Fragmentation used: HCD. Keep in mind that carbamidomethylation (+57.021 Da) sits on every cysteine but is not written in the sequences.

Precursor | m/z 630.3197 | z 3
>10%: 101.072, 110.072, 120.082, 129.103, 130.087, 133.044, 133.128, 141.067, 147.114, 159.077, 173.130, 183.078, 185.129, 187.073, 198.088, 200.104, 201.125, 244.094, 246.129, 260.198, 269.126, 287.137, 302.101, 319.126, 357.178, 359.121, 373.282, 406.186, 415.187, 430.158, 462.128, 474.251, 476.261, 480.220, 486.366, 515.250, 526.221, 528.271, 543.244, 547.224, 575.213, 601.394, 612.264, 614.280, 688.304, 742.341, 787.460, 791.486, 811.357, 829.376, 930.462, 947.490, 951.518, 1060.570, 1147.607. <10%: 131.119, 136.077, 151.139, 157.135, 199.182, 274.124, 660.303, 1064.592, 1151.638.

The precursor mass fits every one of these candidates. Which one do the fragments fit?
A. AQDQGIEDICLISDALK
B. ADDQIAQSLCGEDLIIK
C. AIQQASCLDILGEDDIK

ADDQIAQSLCGEDLIIK, choice B. Matched b and y ions by option: 5 for A, 17 for B and 3 for C.

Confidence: firm, 99%
Ions assigned: 101.072 is immonium Q; 129.103 is y1-H2O; 130.087 is y1-NH3; 133.044 is immonium C(cam); 147.114 is y1; 157.135 is int(IA-CO); 159.077 is a2; 173.130 is int(SL-CO); 185.129 is int(IA); 187.073 is b2; 200.104 is int(AQ); 201.125 is int(SL); 244.094 is int(DQ); 246.129 is int(LC-CO); 260.198 is y2; 269.126 is int(AQS-H2O); 274.124 is int(LC); 287.137 is int(AQS); 302.101 is b3; 357.178 is int(DQI); 359.121 is int(DDQ); 373.282 is y3; 415.187 is int(GEDL); 430.158 is b4; 462.128 is int(CGED); 474.251 is y8^2+; 486.366 is y4; 515.250 is a5; 526.221 is b5-NH3; 543.244 is b5; 601.394 is y5; 614.280 is b6; 742.341 is b7; 787.460 is y7; 811.357 is b8-H2O; 829.376 is b8; 930.462 is y8-NH3; 947.490 is y8; 1060.570 is y9; 1147.607 is y10